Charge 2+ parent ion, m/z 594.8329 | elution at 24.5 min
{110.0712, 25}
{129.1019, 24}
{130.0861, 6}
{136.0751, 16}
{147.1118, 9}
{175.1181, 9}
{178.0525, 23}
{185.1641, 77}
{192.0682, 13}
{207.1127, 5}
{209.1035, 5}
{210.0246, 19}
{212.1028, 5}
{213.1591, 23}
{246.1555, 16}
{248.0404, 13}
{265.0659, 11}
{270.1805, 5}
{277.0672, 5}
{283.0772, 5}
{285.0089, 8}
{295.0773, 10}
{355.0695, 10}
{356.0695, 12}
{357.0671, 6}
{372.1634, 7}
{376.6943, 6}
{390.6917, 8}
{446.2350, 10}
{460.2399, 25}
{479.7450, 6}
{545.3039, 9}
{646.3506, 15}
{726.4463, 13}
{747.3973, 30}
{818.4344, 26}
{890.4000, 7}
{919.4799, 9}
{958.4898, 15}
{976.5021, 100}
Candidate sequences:
1) VIGTATTVAEAR [0.99]
Theoretical neutral mass: 1187.6510 Da
Mass error: +0.2 ppm
Bonds covered: 9 of 11
Observed mass: 1187.651 Da
Peaks accounted for: y1 at 175.1181, y2 at 246.1555, y4 at 446.2350, y5 at 545.3039, y6 at 646.3506, y7 at 747.3973, y8 at 818.4344, y9 at 919.4799, y9²⁺ at 460.2399, y10 at 976.5021, b2 at 213.1591, b3 at 270.1805, y10-H2O at 958.4898, y10-H2O²⁺ at 479.7450, a2 at 185.1641

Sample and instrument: Digested with trypsin. The measurements were made on Q Exactive HF.